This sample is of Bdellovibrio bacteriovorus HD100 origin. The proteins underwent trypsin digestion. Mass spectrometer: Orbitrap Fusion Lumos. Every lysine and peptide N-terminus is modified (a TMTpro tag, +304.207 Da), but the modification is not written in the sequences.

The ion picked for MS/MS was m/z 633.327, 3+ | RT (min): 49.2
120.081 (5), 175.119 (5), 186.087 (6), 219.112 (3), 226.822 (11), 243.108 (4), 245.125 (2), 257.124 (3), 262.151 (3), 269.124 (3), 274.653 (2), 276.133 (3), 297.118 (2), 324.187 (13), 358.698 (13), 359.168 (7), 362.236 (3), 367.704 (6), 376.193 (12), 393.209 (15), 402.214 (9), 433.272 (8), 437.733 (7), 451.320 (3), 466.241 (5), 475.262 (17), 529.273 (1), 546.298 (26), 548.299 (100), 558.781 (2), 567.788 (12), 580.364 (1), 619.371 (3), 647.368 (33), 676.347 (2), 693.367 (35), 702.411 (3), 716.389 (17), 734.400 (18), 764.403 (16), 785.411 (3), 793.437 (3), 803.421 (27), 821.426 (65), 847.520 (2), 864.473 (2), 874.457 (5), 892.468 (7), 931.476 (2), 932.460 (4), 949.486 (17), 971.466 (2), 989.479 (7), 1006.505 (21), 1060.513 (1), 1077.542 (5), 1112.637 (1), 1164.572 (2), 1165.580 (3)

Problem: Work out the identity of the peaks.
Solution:
- 120.081: imm. F
- 175.119: y1
- 186.087: internal-GQ
- 219.112: internal-AF
- 243.108: internal-GQG
- 245.125: y2-NH3
- 257.124: internal-AGQ
- 262.151: y2
- 276.133: internal-GAF
- 359.168: y3-NH3
- 362.236: b1
- 376.193: y3
- 402.214: y8-H2O(2+)
- 433.272: b2
- 466.241: y9-H2O(2+)
- 475.262: y4
- 529.273: y5-NH3
- 546.298: y5
- 548.299: b3
- 619.371: a4
- 647.368: b4
- 693.367: y6
- 716.389: b5-H2O
- 734.400: b5
- 764.403: y7
- 793.437: a6
- 803.421: b6-H2O
- 821.426: b6
- 864.473: a7
- 874.457: b7-H2O
- 892.468: b7
- 931.476: b8-H2O
- 932.460: y9-NH3
- 949.486: b8
- 989.479: y10-NH3
- 1006.505: y10
- 1060.513: b9-NH3
- 1077.542: b9
- 1164.572: y12

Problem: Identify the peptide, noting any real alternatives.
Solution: GADVSSAGQGAFAVNSR
Confidence: 99%
Other contenders: -

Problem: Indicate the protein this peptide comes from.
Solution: Fimbrial assembly protein (pilQ, Q6MPI6), residues 630 to 646.

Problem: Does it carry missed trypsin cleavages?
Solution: No.

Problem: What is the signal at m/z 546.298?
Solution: m/z 546.298 is assigned as y5, that is, the last 5 residues (AVNSR), charge 1+.